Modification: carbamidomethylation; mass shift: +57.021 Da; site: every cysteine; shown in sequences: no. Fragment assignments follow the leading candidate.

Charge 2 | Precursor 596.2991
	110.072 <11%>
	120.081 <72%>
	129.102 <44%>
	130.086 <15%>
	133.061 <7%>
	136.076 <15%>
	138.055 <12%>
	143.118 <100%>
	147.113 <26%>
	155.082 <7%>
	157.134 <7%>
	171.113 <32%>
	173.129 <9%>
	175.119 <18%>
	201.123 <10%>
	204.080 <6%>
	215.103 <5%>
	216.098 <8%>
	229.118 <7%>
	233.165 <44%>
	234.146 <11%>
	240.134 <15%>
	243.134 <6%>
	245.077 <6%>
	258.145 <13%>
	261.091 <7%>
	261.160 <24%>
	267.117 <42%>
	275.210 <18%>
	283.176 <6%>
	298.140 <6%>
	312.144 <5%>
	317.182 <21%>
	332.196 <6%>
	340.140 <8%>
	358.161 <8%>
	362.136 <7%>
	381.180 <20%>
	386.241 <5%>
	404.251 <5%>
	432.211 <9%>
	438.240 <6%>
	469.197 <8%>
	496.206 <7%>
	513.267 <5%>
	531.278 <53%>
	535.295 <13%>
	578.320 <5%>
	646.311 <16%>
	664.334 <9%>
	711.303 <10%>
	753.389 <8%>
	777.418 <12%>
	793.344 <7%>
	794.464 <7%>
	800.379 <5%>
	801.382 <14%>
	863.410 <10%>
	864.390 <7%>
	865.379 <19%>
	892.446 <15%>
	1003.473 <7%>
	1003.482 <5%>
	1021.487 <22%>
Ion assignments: y1 147.113, y2 275.210, y3 404.251, y4 535.295, y5 664.334, y6 777.418, y7 892.446, y8 1021.487, b2 171.113, y1-H2O 129.102, y1-NH3 130.086, y3-H2O 386.241, y8-H2O 1003.473, a2 143.118, internal EDL 358.161
Candidate: AVEDLEMEKK
Estimated probability: 0.99
Modified residues: none; Chemical formula: C50H86N12O19S; Mass error: -1.4 ppm; Explained intensity: 34%; Backbone bonds with an ion: 8 of 9; Species: Spodoptera frugiperda; Observed mass: 1190.584 Da; Order not shown by the fragments: A1-V2

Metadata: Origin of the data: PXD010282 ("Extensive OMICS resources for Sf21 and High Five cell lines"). Species listed for the study: Spodoptera frugiperda and Trichoplusia ni. Proteolytic enzyme: trypsin. Where isotope peaks gave a fragment's charge, it was converted to its singly charged m/z.